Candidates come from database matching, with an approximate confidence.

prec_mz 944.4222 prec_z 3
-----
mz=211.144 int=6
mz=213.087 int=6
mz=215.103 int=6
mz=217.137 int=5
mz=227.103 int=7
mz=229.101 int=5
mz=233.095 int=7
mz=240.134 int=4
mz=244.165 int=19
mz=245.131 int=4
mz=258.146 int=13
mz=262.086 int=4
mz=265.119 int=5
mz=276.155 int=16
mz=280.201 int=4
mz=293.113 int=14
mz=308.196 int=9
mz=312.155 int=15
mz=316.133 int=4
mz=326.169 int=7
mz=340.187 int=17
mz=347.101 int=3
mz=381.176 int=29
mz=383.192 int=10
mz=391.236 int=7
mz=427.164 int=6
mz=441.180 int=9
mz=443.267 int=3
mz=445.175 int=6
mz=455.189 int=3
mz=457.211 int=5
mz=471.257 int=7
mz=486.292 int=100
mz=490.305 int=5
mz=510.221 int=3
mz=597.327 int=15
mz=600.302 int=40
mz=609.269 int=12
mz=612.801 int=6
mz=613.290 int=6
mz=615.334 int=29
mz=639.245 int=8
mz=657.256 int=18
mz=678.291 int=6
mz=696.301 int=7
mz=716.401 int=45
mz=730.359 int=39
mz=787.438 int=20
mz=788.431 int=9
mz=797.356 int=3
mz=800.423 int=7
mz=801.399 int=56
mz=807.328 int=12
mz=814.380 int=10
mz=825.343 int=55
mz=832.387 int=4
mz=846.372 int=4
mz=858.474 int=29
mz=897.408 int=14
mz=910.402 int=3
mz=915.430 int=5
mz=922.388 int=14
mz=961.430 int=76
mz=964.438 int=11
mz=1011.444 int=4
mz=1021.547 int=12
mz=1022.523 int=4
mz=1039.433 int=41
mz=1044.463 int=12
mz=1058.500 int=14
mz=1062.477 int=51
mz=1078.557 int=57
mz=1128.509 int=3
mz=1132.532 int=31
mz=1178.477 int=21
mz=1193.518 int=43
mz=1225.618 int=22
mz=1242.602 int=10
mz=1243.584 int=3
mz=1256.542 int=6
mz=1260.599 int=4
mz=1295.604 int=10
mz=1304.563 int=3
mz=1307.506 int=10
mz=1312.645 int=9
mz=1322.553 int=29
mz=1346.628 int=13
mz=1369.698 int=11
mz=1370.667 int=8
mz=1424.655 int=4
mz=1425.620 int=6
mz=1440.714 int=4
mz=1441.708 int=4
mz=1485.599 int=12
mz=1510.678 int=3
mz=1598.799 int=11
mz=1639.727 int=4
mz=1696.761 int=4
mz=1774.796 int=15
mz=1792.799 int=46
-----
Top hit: DVPAPDPMSEPPLYEMTC[Carbamidomethyl]ADEPLEK - confident
Modifications: carbamidomethylation on C18
Mass error: +2.1 ppm
Backbone bonds with an ion: 15 of 24
Source protein: Multicopper oxidase (SMACR_03042, A0A8S8ZTW7)
Protein positions: 451-475
Neutral mass: 2830.245 Da
Peptide ends: one end was not made by the enzyme
Fragment ions:
y4 486.29
y8 961.43
y7 801.40
y9 1062.48
y15 1792.80
y10 1193.52
b10 1039.43
int PPLYE 600.30
y6 730.36
int PAPD 381.18
y5 615.33
y11 1322.55
int PDPMSE 657.26
int EPL 340.19
y2 276.16
y5-H2O 597.33
y15-H2O 1774.80
b3 312.16
int YE 293.11
b13 1346.63
y2-H2O 258.15
y9-H2O 1044.46
int PAPDPM 609.27
b4 383.19
int PDPM 441.18
int PPL 308.20
int PPLY 471.26
int MT 233.10
int EP 227.10
b2 215.10
int PL 211.14
int PD 213.09
int PMSE 445.18
int PM 229.10
int YE-CO 265.12
int TC[Carbamidomethyl] 262.09
int PMS 316.13
a10 1011.44
b9 910.40
int C[Carbamidomethyl]AD 347.10

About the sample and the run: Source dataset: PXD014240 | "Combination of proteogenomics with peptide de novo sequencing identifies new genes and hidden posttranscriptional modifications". Species: Sordaria macrospora. Proteins were digested with trypsin.